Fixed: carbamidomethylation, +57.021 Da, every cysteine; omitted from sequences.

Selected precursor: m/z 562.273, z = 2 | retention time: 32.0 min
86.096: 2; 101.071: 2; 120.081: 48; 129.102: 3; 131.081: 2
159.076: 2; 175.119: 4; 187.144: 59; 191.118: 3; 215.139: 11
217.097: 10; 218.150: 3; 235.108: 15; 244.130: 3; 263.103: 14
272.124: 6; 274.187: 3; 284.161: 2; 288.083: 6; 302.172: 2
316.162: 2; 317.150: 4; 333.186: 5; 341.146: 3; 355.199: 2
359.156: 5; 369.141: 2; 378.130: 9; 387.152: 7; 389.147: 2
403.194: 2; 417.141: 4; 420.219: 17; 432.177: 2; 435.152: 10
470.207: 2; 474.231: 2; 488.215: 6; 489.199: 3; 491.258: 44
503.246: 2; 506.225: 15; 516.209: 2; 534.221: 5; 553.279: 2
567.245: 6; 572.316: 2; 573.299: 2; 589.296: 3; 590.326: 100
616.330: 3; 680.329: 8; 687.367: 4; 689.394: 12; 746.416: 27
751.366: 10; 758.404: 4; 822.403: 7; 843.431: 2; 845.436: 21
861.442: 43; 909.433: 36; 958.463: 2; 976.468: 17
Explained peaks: 175.119 is y_1 +R, 333.186 is y_3 +GT, 420.219 is y_4 +S, 491.258 is y_5 +A, 590.326 is y_6 +V, 689.394 is y_7 +V, 746.416 is y_8 +G, 861.442 is y_9 +D, 976.468 is y_10 +D, 263.103 is b_2 +FD, 378.130 is b_3 +D, 435.152 is b_4 +G, 534.221 is b_5 +V, 316.162 is y_3-NH3, 403.194 is y_4-NH3, 474.231 is y_5-NH3, 572.316 is y_6-H2O, 573.299 is y_6-NH3, 843.431 is y_9-H2O, 958.463 is y_10-H2O, 417.141 is b_4-H2O, 516.209 is b_5-H2O, 235.108 is a_2, 506.225 is a_5, 131.081 is AS-CO internal, 159.076 is AS internal, 272.124 is DGV internal, 288.083 is DDG internal, 387.152 is DDGV internal, 120.081 is imm F
Hits:
* FDDGVVASGTR (confidence 0.99)
Modifications: none | Molecular formula: C47H74N14O18 | Matched intensity: 64% | Protein's organism: Pisum sativum | Observed mass: 1122.531 Da | Order not shown by the fragments: G9-T10
Probable co-eluting peptide: TLSAALM(+15.99)SDAK, 2+, precursor 562.29. Ions: 215.139 is b_2, 218.150 is y_2, 302.172 is b_3, 567.245 is y_5, 680.329 is y_6, 751.366 is y_7, 822.403 is y_8, 909.433 is y_9

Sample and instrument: The sample analysed here came from Lathyrus oleraceus. Experimental condition: material: chloroplast membrane fraction; extract: sucrose gradient membrane fraction, in-gel tryptic digest. Digestion was done with trypsin. What were the spectra measured on? Orbitrap Eclipse.